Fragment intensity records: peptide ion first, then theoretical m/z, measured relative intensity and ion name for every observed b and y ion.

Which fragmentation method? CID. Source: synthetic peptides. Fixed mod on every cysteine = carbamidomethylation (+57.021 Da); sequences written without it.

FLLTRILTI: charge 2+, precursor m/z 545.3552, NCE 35
Mz:233.15; intensity:82; ion:y2
Mz:261.16; intensity:31; ion:b2
Mz:346.23; intensity:7; ion:y3
Mz:358.74; intensity:1; ion:y6^2
Mz:372.74; intensity:3; ion:b6^2
Mz:374.24; intensity:8; ion:b3
Mz:415.28; intensity:8; ion:y7^2
Mz:429.28; intensity:4; ion:b7^2
Mz:459.32; intensity:4; ion:y4
Mz:471.82; intensity:3; ion:y8^2
Mz:475.29; intensity:3; ion:b4
Mz:479.81; intensity:37; ion:b8^2
Mz:615.42; intensity:8; ion:y5
Mz:631.39; intensity:11; ion:b5
Mz:716.47; intensity:23; ion:y6
Mz:744.48; intensity:19; ion:b6
Mz:829.55; intensity:70; ion:y7
Mz:857.56; intensity:100; ion:b7
Mz:942.63; intensity:2; ion:y8
Mz:958.61; intensity:17; ion:b8

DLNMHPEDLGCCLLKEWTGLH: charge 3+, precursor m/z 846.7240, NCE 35
Mz:326.18; intensity:3; ion:y3
Mz:343.16; intensity:5; ion:b3
Mz:371.68; intensity:1; ion:y6^2
Mz:427.23; intensity:4; ion:y4
Mz:435.73; intensity:2; ion:y7^2
Mz:474.20; intensity:3; ion:b4
Mz:533.24; intensity:2; ion:b9^2
Mz:548.81; intensity:2; ion:y9^2
Mz:611.26; intensity:17; ion:b5
Mz:613.31; intensity:8; ion:y5
Mz:628.83; intensity:2; ion:y10^2
Mz:641.76; intensity:3; ion:b11^2
Mz:708.31; intensity:5; ion:b6
Mz:721.78; intensity:5; ion:b12^2
Mz:737.35; intensity:6; ion:y12^2
Mz:742.35; intensity:9; ion:y6
Mz:778.32; intensity:5; ion:b13^2
Mz:793.89; intensity:24; ion:y13^2
Mz:834.86; intensity:10; ion:b14^2
Mz:837.36; intensity:12; ion:b7
Mz:851.41; intensity:2; ion:y14^2
Mz:870.45; intensity:8; ion:y7
Mz:898.91; intensity:3; ion:b15^2
Mz:915.93; intensity:7; ion:y15^2
Mz:952.38; intensity:16; ion:b8
Mz:963.43; intensity:7; ion:b16^2
Mz:964.46; intensity:100; ion:y16^2
Mz:983.53; intensity:8; ion:y8
Mz:1032.99; intensity:22; ion:y17^2
Mz:1056.47; intensity:6; ion:b17^2
Mz:1065.47; intensity:4; ion:b9
Mz:1096.61; intensity:4; ion:y9
Mz:1098.51; intensity:7; ion:y18^2
Mz:1106.99; intensity:7; ion:b18^2
Mz:1122.49; intensity:5; ion:b10
Mz:1135.51; intensity:28; ion:b19^2
Mz:1155.53; intensity:9; ion:y19^2
Mz:1192.05; intensity:36; ion:b20^2
Mz:1212.07; intensity:1; ion:y20^2
Mz:1256.65; intensity:2; ion:y10
Mz:1282.52; intensity:1; ion:b11
Mz:1442.55; intensity:1; ion:b12
Mz:1473.70; intensity:1; ion:y12
Mz:1555.63; intensity:3; ion:b13
Mz:1668.72; intensity:8; ion:b14

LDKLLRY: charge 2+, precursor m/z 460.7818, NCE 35
Mz:182.08; intensity:2; ion:y1
Mz:229.12; intensity:5; ion:b2
Mz:338.18; intensity:36; ion:y2
Mz:346.73; intensity:85; ion:y5^2
Mz:357.21; intensity:8; ion:b3
Mz:370.24; intensity:32; ion:b6^2
Mz:404.24; intensity:34; ion:y6^2
Mz:451.27; intensity:100; ion:y3
Mz:470.30; intensity:16; ion:b4
Mz:564.35; intensity:64; ion:y4
Mz:583.38; intensity:4; ion:b5
Mz:692.45; intensity:20; ion:y5
Mz:739.48; intensity:2; ion:b6
Mz:807.47; intensity:6; ion:y6

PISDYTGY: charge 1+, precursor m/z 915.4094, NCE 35
Mz:298.18; intensity:17; ion:b3
Mz:340.15; intensity:11; ion:y3
Mz:413.20; intensity:97; ion:b4
Mz:503.21; intensity:11; ion:y4
Mz:576.27; intensity:100; ion:b5
Mz:618.24; intensity:5; ion:y5
Mz:677.31; intensity:96; ion:b6
Mz:705.27; intensity:26; ion:y6
Mz:734.34; intensity:72; ion:b7
Mz:818.36; intensity:5; ion:y7

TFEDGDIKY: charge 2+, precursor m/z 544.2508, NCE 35
Mz:182.08; intensity:19; ion:y1
Mz:249.12; intensity:33; ion:b2
Mz:269.65; intensity:2; ion:y4^2
Mz:310.18; intensity:17; ion:y2
Mz:355.67; intensity:2; ion:y6^2
Mz:378.17; intensity:7; ion:b3
Mz:420.19; intensity:2; ion:y7^2
Mz:423.26; intensity:17; ion:y3
Mz:453.71; intensity:13; ion:b8^2
Mz:493.19; intensity:12; ion:b4
Mz:595.31; intensity:10; ion:y5
Mz:665.24; intensity:16; ion:b6
Mz:710.34; intensity:26; ion:y6
Mz:778.33; intensity:25; ion:b7
Mz:839.38; intensity:100; ion:y7
Mz:906.42; intensity:29; ion:b8
Mz:986.45; intensity:2; ion:y8

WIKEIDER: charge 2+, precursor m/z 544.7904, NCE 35
Mz:175.12; intensity:8; ion:y1
Mz:300.17; intensity:6; ion:b2
Mz:304.16; intensity:100; ion:y2
Mz:393.21; intensity:2; ion:b6^2
Mz:395.21; intensity:18; ion:y6^2
Mz:419.19; intensity:3; ion:y3
Mz:428.27; intensity:2; ion:b3
Mz:451.75; intensity:3; ion:y7^2
Mz:532.27; intensity:8; ion:y4
Mz:557.31; intensity:5; ion:b4
Mz:661.32; intensity:25; ion:y5
Mz:670.39; intensity:3; ion:b5
Mz:785.42; intensity:80; ion:b6
Mz:789.41; intensity:49; ion:y6
Mz:902.49; intensity:3; ion:y7
Mz:914.46; intensity:2; ion:b7

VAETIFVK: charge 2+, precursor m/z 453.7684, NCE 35
Mz:147.11; intensity:2; ion:y1
Mz:171.11; intensity:27; ion:b2
Mz:246.18; intensity:2; ion:y2
Mz:300.16; intensity:6; ion:b3
Mz:368.72; intensity:2; ion:y6^2
Mz:393.25; intensity:6; ion:y3
Mz:401.20; intensity:3; ion:b4
Mz:404.23; intensity:1; ion:y7^2
Mz:506.33; intensity:5; ion:y4
Mz:514.29; intensity:2; ion:b5
Mz:607.38; intensity:22; ion:y5
Mz:661.36; intensity:2; ion:b6
Mz:736.42; intensity:100; ion:y6
Mz:760.42; intensity:4; ion:b7
Mz:807.46; intensity:20; ion:y7

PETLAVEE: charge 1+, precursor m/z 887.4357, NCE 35
Mz:328.15; intensity:12; ion:b3
Mz:376.17; intensity:1; ion:y3
Mz:441.23; intensity:9; ion:b4
Mz:447.21; intensity:2; ion:y4
Mz:512.27; intensity:42; ion:b5
Mz:560.29; intensity:5; ion:y5
Mz:611.34; intensity:100; ion:b6
Mz:661.34; intensity:8; ion:y6
Mz:740.38; intensity:79; ion:b7
Mz:790.38; intensity:3; ion:y7

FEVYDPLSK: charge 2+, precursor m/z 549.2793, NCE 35
Mz:277.12; intensity:65; ion:b2
Mz:376.19; intensity:19; ion:b3
Mz:411.22; intensity:5; ion:y7^2
Mz:444.28; intensity:18; ion:y4
Mz:475.75; intensity:2; ion:y8^2
Mz:539.25; intensity:4; ion:b4
Mz:559.31; intensity:10; ion:y5
Mz:654.28; intensity:8; ion:b5
Mz:722.37; intensity:55; ion:y6
Mz:821.44; intensity:100; ion:y7
Mz:864.41; intensity:2; ion:b7
Mz:950.48; intensity:3; ion:y8
Mz:951.45; intensity:2; ion:b8

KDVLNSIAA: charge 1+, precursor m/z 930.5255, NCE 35
Mz:343.20; intensity:2; ion:b3
Mz:456.28; intensity:8; ion:b4
Mz:570.32; intensity:6; ion:b5
Mz:588.34; intensity:2; ion:y6
Mz:657.36; intensity:11; ion:b6
Mz:770.44; intensity:100; ion:b7
Mz:841.48; intensity:66; ion:b8